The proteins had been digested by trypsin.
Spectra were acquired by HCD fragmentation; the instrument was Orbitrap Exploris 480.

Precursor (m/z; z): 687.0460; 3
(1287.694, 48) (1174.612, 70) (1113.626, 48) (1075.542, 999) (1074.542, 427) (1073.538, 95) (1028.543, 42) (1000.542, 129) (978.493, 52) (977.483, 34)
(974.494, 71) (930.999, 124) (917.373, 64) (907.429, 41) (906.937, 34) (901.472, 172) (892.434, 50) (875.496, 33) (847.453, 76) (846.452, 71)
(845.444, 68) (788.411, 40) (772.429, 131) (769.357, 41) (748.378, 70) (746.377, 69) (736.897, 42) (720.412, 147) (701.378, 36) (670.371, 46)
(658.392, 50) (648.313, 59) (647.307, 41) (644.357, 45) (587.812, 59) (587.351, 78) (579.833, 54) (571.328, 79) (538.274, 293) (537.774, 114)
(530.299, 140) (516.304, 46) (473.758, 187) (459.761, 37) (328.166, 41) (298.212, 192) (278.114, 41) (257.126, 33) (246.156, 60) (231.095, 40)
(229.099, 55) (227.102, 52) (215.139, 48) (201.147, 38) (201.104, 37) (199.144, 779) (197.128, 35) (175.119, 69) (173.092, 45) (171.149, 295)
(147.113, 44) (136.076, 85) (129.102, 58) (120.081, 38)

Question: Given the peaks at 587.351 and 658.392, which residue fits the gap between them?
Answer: A difference of 71.041 is observed; it matches alanine (A), residue mass 71.037.

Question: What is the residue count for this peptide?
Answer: It contains 18 residues.

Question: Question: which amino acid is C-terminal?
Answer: R, that is, arginine.

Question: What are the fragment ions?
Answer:
ion	m/z
a2	171.149
y1	175.119
b2	199.144
internal PE	227.102
b8++	473.758
b9++	530.299
b10++	579.833
y5	587.351
b11++	644.357
y6	658.392
y12++	670.371
b12++	701.378
b6	720.412
b13++	736.897
y7	772.429
y8	901.472
y16++	930.999
y9	1000.542
y10	1113.626
b11	1287.694

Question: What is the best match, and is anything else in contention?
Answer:
- VVLDRHPEIVENAIEAVR: very strong

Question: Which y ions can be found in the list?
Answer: y1, y5, y6, y7, y8, y9, y10, y12 and y16.

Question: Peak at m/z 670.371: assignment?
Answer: The signal at m/z 670.371 corresponds to y12++, namely the last 12 residues (PEIVENAIEAVR), charge 2+.

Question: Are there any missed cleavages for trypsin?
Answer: Yes, 1: after R5.